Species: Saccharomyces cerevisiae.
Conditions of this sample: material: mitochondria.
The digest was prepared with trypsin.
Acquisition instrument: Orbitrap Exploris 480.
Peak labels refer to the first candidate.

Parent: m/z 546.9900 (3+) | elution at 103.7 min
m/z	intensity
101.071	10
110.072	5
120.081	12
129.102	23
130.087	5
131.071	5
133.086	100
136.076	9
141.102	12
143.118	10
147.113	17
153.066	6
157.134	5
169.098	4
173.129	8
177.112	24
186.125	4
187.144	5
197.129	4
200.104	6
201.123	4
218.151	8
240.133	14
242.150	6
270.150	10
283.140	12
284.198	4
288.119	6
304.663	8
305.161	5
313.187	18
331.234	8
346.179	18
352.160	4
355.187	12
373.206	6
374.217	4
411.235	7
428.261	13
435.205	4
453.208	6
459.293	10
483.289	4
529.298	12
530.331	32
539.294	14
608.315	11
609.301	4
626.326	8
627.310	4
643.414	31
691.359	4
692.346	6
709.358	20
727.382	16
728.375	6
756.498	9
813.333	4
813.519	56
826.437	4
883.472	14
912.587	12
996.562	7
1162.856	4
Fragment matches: 147.113: y1 +K, 218.151: y2 +A, 331.234: y3 +L, 459.293: y4 +Q, 530.331: y5 +A, 643.414: y6 +L, 756.498: y7 +L, 813.519: y8 +G, 912.587: y9 +V, 186.125: b1 +(cam)-K, 411.235: b4 +APG, 539.294: b5 +Q, 270.150: b5^2+, 626.326: b6 +S, 826.437: b8 +TV, 883.472: b9 +G, 129.102: y1-H2O, 130.087: y1-NH3, 201.123: y2-NH3, 240.133: b2-NH3, 120.081: b2-H2O^2+, 169.098: b3-NH3^2+, 608.315: b6-H2O, 609.301: b6-NH3, 304.663: b6-H2O^2+, 709.358: b7-H2O, 355.187: b7-H2O^2+, 200.104: int AQ, 242.150: int QL, 283.140: int PGQ, 284.198: int GLL, 313.187: int LAQ, 101.071: immonium Q
Likeliest peptide: (cam)-KAPGQSTVGLLAQLAK
Match confidence: weak, 50%
Competing matches: K(cam)APGQSTVGLLAQLAK - weak, 40%
Protein: Mitochondrial phosphate carrier protein (MIR1, P23641) | Location: 247-262 | Measured neutral mass: 1637.948 Da